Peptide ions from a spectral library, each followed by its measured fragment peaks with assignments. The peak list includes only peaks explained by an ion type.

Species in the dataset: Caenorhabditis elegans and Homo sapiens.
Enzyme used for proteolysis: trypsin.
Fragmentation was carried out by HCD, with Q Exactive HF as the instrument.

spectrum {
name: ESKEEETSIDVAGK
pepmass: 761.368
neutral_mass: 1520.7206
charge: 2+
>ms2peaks
	129.102; 1000 (y1-H2O+)
	130.086; 132 (y1-NH3+)
	147.112; 257 (y1+)
	186.123; 77 (y2-H2O+)
	199.071; 80 (b2-H2O+)
	204.134; 400 (y2+)
	275.171; 448 (y3+)
	374.240; 173 (y4+)
	456.206; 213 (b4-H2O+)
	474.220; 77 (b4+)
	489.266; 170 (y5+)
	689.384; 107 (y7+)
	752.357; 90 (parent-H2O++)
	790.426; 161 (y8+)
	919.464; 143 (y9+)
	1048.510; 195 (y10+)
	1177.545; 96 (y11+)
}
How sure: very high

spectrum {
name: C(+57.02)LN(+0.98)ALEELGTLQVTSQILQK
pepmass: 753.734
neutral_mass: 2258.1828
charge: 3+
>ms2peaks
	157.134; 71 (int(AL-CO))
	173.128; 115 (int(VT-CO))
	183.113; 181 (int(VT-H2O))
	185.129; 90 (int(AL))
	187.145; 164 (int(TL-CO))
	200.139; 76 (int(QV-CO))
	201.122; 262 (int(VT))
	215.139; 127 (int(TL))
	216.098; 93 (int(SQ))
	225.124; 104 (int(LE-H2O))
	228.135; 136 (int(QV))
	229.119; 79 (int(LN(+0.98)))
	242.150; 447 (int(LQ))
	243.134; 119 (int(LE))
	257.161; 210 (y2-H2O+)
	258.145; 332 (y2-NH3+)
	259.092; 68 (int(EE))
	275.171; 306 (y2+)
	311.170; 84 (int(QVT-H2O))
	317.146; 156 (int(TSQ))
	329.181; 127 (int(QVT))
	341.220; 70 (int(LQV))
	355.235; 71 (int(QIL))
	371.140; 122 (b3-H2O+)
	372.178; 158 (int(LEE))
	388.255; 454 (y3+)
	389.146; 343 (b3+)
	430.231; 120 (int(TSQI))
	442.174; 117 (b4-H2O+)
	460.183; 398 (b4+)
	501.340; 263 (y4+)
	545.278; 85 (a5+)
	573.271; 140 (b5+)
	612.371; 87 (y5-NH3+)
	629.400; 140 (y5+)
	702.304; 112 (b6+)
	716.429; 441 (y6+)
	814.339; 175 (b7-NH3+)
	817.476; 1000 (y7+)
	831.351; 288 (b7+)
	916.547; 605 (y8+)
	944.437; 109 (b8+)
	1027.580; 237 (y9-NH3+)
	1044.604; 353 (y9+)
	1084.499; 75 (b10-H2O+)
	1157.695; 69 (y10+)
	1197.563; 65 (b11-H2O+)
}
How sure: high

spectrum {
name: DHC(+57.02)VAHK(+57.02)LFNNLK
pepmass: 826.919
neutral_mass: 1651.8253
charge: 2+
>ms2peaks
	129.101; 206 (y1-H2O+)
	130.086; 97 (y1-NH3+)
	225.098; 188 (a2+)
	253.092; 1000 (b2+)
	260.196; 89 (y2+)
	413.125; 520 (b3+)
	488.276; 140 (y4+)
	512.188; 170 (b4+)
	583.228; 93 (b5+)
	635.345; 166 (y5+)
	697.323; 172 (b11++)
	720.285; 75 (b6+)
	748.434; 157 (y6+)
	905.401; 131 (b7+)
	933.537; 97 (y7+)
	1070.612; 100 (y8+)
	1141.635; 161 (y9+)
}
How sure: high